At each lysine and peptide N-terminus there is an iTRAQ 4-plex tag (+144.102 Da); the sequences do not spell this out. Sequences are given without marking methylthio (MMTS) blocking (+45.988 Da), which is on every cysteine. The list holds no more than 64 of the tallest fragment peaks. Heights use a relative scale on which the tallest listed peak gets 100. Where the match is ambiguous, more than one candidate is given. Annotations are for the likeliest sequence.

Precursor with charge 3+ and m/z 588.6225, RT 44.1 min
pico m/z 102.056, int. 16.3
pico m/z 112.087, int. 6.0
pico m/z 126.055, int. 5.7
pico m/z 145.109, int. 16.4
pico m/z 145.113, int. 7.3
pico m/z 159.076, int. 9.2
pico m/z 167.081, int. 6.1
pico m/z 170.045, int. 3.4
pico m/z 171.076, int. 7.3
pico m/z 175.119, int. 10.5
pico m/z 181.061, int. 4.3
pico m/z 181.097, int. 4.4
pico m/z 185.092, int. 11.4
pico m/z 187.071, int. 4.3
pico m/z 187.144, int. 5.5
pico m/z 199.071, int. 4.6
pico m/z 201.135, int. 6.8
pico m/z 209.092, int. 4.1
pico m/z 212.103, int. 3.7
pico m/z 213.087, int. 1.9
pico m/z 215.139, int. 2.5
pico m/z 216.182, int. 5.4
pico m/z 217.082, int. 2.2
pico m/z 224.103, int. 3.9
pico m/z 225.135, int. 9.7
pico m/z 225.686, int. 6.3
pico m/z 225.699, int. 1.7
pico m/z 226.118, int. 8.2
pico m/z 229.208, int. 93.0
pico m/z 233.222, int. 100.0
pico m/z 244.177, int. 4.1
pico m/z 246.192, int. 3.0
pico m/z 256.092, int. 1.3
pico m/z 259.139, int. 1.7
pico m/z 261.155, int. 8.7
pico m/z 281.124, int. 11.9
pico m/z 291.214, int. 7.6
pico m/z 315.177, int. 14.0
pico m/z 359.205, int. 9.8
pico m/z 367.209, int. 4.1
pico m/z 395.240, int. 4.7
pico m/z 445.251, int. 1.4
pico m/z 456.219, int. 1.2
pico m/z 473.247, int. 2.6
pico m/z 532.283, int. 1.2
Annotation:
175.12 → y1+ +R
244.18 → b1+ +V
359.21 → b2+ +D
473.25 → b3+ +N
259.14 → y2-NH3+
456.22 → b3-NH3+
216.18 → a1+
445.25 → a3+
102.06 → Imm-E
112.09 → Imm-R-NH3
145.11 → cleaved tag
Putative peptide: VDNSSLTGESEPQTR
Confidence: probable, 90%
Also possible: -
Modified residues: only the fixed ones; Theoretical neutral mass: 1762.8455 Da; Mass error: +0.1 ppm; Intensity explained: 17%; Precursor neutral mass: 1762.846 Da; Order not shown by the fragments: S4-T14

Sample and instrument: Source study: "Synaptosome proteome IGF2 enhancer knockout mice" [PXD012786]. The sample was sourced from Mus musculus. Experimental condition: strain: 129S1 background; material: striatal synaptosomes; itraq channels: wild type and Igf2 enhancer knockout striatum pools. Cleavage enzyme: trypsin. The instrument in this experiment was Q Exactive.